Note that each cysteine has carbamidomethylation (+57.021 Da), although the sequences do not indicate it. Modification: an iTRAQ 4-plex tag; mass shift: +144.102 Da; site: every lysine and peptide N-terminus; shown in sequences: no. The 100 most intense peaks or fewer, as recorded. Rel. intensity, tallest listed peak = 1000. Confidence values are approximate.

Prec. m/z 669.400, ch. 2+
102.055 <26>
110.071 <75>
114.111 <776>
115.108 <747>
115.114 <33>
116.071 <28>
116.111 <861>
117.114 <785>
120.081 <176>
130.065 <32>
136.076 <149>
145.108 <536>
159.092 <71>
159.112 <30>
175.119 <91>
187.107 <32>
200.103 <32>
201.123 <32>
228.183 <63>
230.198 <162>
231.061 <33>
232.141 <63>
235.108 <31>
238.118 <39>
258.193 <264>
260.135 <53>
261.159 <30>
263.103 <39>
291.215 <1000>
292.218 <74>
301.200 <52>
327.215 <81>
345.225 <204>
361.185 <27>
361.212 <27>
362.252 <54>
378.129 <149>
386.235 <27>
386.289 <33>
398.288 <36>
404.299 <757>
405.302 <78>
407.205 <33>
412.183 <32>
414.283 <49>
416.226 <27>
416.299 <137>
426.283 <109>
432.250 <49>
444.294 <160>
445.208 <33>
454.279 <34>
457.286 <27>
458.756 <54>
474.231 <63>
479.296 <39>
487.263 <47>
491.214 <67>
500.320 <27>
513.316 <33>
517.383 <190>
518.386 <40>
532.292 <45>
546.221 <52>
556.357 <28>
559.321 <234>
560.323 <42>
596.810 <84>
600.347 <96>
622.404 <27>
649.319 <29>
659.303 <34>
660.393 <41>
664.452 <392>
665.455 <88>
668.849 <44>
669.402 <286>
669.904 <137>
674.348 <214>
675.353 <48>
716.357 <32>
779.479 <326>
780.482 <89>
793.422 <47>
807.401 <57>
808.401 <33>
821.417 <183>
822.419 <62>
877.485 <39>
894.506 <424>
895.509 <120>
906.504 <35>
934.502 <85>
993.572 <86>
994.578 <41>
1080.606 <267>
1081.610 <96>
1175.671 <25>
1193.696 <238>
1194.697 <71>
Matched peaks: 291.215 (y1) | 116.111 (tag reporter) | 117.114 (tag reporter) | 114.111 (tag reporter) | 404.299 (y2) | 115.108 (tag reporter) | 145.108 (tag ion) | 894.506 (y6) | 664.452 (y4) | 779.479 (y5) | 669.402 (precursor^2) | 1080.606 (y8) | 258.193 (b1) | 559.321 (b4) | 674.348 (b5) | 345.225 (b2) | 517.383 (y3) | 821.417 (b6) | 120.081 (imm(F)) | 230.198 (a1) | 444.294 (b3) | 378.129 (int N(+0.98)DF) | 416.299 (a3) | 669.904 (precursor^2 M+1) | 895.509 (y6 M+1) | 426.283 (b3-H2O) | 1081.610 (y8 M+1) | 780.482 (y5 M+1) | 665.455 (y4 M+1) | 993.572 (y7) | 934.502 (b7) | 327.215 (b2-H2O) | 405.302 (y2 M+1) | 292.218 (y1 M+1) | 491.214 (int N(+0.98)DFI) | 822.419 (b6 M+1) | 675.353 (b5 M+1) | 793.422 (a6) | 532.292 (y8-NH3^2) | 560.323 (b4 M+1) | 994.578 (y7 M+1) | 660.393 (precursor-H2O^2) | 518.386 (y3 M+1) | 263.103 (int DF) | 877.485 (y6-NH3) | 906.504 (a7) | 386.289 (y2-H2O) | 115.114 (tag reporter) | 231.061 (int N(+0.98)D) | 187.107 (int SV) | 235.108 (int DF-CO) | 159.112 (int SV-CO) | 261.159 (int FI)
First choice: ISVN(+0.98)DFIIK
Reliability: secure, 99%
Elemental formula: C57[13C]6H104N12[15N]2O17
Calculated monoisotopic mass: 1336.7846 Da
Matched intensity: 82%
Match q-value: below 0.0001
Measured neutral mass: 1336.785 Da
Residues whose order the peaks leave open: none

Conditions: Derived from Mus musculus. Recorded for this sample: material: sperm; itraq mix: Cmtm4 knockout and wild type. Cleavage enzyme: trypsin. The peptides were measured on Q Exactive.